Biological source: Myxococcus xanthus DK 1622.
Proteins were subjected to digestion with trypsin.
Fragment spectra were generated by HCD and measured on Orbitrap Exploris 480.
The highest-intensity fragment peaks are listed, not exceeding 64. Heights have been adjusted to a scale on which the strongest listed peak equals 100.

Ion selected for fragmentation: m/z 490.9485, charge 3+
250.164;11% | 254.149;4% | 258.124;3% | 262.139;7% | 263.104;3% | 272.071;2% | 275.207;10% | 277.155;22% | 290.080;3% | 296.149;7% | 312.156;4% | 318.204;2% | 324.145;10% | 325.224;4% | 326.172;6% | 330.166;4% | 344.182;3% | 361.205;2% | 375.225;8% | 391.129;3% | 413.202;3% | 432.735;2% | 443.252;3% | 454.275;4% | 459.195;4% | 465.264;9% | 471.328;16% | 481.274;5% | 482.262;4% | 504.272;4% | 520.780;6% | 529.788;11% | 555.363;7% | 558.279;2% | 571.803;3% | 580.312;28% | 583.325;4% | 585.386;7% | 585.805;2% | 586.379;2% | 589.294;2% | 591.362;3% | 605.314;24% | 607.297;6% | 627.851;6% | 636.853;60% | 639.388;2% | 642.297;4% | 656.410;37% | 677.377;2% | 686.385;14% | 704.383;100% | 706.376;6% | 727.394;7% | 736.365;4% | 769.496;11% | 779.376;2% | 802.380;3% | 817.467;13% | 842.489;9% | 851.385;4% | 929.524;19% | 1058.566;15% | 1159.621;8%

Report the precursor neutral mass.
1469.824 Da, calculated as (m/z − 1.00728) × 3.

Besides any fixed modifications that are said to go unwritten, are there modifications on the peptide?
Yes. Mods: carbamidomethylation on C6.

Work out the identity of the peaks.
272.071 = int EC[+57.0215]-18, 275.207 = y2, 290.080 = int EC[+57.0215], 325.224 = int PVK, 326.172 = int LTE-18, 344.182 = int LTE, 391.129 = int TEC[+57.0215], 443.252 = int VLTE, 465.264 = y8^2+, 471.328 = y4, 520.780 = y9-18^2+, 529.788 = y9^2+, 571.803 = y10-17^2+, 580.312 = y10^2+, 627.851 = y11-18^2+, 636.853 = y11^2+, 639.388 = y6-17, 656.410 = y6, 677.377 = y12-18^2+, 686.385 = y12^2+, 769.496 = y7, 929.524 = y8, 1058.566 = y9, 1159.621 = y10

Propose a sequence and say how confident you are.
VVLTEC[+57.0215]IANPVKK
ID confidence: 99%
Likely also present: YIVTELDK [z=2] - 262.139 = y2, 277.155 = b2, 375.225 = y3, 605.314 = y5, 704.383 = y6, 817.467 = y7